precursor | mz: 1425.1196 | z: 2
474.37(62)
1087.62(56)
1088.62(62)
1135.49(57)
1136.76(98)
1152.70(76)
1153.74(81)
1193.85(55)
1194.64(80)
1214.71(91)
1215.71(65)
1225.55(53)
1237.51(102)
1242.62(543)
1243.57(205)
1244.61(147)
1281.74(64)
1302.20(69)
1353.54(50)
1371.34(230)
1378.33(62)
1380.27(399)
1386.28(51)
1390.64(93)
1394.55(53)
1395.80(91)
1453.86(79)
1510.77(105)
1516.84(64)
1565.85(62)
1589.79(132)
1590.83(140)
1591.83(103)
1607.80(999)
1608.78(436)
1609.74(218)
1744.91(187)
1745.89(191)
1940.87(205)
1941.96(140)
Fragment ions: 1607.80 y14, 1242.62 b11, 1608.78 y14 iso1, 1940.87 y17, 1243.57 b11 iso1, 1745.89 y15 iso1, 1744.91 y15, 1590.83 y14-NH3, 1941.96 y17 iso1, 1589.79 y14-H2O, 1510.77 y13, 1591.83 y14-NH3 iso1, 1237.51 y22^2, 1136.76 y20^2, 1214.71 a11, 1453.86 y12, 1152.70 y9, 1281.74 y10, 474.37 y4, 1088.62 b10-NH3, 1135.49 y9-NH3, 1087.62 b10-H2O, 1193.85 y21^2, 1225.55 b11-NH3
Peptide: SC[Carbamidomethyl]ESNSPFPVHPGTAEC[Carbamidomethyl]C[Carbamidomethyl]TKEGLER
Match confidence: high
Could also be: nothing close
Modifications: carbamidomethylation on C2, carbamidomethylation on C17 and carbamidomethylation on C18 | Monoisotopic mass: 2848.2215 Da | Error: +1.1 ppm | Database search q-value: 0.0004 | Protein match: Vitamin D-binding protein (GC, P02774) | Precursor neutral mass: 2848.225 Da

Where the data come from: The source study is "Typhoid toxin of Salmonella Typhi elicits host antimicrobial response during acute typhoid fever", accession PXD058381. The sample is from Homo sapiens. Recorded for this sample: material: blood plasma, immunodepleted of 14 abundant proteins. The protease here was trypsin. Recorded with CID fragmentation (instrument: LTQ Orbitrap Elite). The fragment scans are low resolution (about ±0.5 m/z).